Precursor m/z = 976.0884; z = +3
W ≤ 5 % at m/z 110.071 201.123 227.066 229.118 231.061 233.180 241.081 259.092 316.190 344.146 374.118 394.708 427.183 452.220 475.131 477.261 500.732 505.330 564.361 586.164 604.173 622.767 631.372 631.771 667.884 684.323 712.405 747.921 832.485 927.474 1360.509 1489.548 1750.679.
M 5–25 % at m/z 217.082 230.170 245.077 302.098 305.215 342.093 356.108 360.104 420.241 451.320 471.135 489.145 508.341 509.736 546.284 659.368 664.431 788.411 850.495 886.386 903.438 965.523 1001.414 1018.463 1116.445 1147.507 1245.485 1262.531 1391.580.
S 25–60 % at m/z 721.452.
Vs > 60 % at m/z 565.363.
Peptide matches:
* (tmtpro)-DGS(ph)LEDDEDEEDDLDEGVGGK(tmtpro): high, 99%
Theoretical neutral mass: 2925.2421 Da
Bonds covered: 15 of 20
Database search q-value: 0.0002
From protein: General transcription factor 3C polypeptide 1 (GTF3C1, Q12789)
Protein positions: 1609-1629
Taxon: Homo sapiens
Precursor neutral mass: 2925.243 Da
Fragment assignments: int. DL-CO 201.12 | int. ED-CO 217.08 | int. ED-H2O 227.07 | int. DL 229.12 | int. DD 231.06 | int. EE-H2O 241.08 | int. ED 245.08 | int. EE 259.09 | int. DEG 302.10 | tag ion 305.22 | int. EDD-H2O 342.09 | int. DDL 344.15 | int. EDE-H2O 356.11 | int. EDD 360.10 | int. EDE 374.12 | b1 420.24 | y1 451.32 | int. DDED 475.13 | b2 477.26 | int. EDDE 489.15 | y2 508.34 | b3-H3PO4 546.28 | y3 565.36 | b4-H3PO4 659.37 | y4 664.43 | y5 721.45 | b5-H3PO4 788.41 | y6-H2O 832.49 | y6 850.50 | b5 886.39 | b6-H3PO4 903.44 | y7 965.52 | b6 1001.41 | b7-H3PO4 1018.46 | b7 1116.45 | b8-H3PO4 1147.51 | b8 1245.49 | b9-H3PO4 1262.53 | b9 1360.51 | b10-H3PO4 1391.58 | b10 1489.55 | b13-H3PO4 1750.68

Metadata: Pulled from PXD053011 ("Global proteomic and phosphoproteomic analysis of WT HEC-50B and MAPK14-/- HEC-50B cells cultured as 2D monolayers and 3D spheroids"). Sample organism: Homo sapiens. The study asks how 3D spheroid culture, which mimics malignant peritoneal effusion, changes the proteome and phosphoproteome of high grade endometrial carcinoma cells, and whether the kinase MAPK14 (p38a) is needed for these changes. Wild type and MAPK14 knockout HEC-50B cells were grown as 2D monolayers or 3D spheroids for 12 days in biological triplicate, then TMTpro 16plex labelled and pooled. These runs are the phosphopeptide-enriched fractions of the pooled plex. The sample: strain: HEC-50B; material: cells; time: 12 days culture; extract: phosphopeptides (Fe-NTA enrichment); mixed conditions: wild type and MAPK14 knockout, 2D monolayer and 3D spheroid; fraction: 1. Digestion protease: trypsin. Fragmentation by HCD; spectra measured on Orbitrap Exploris 480.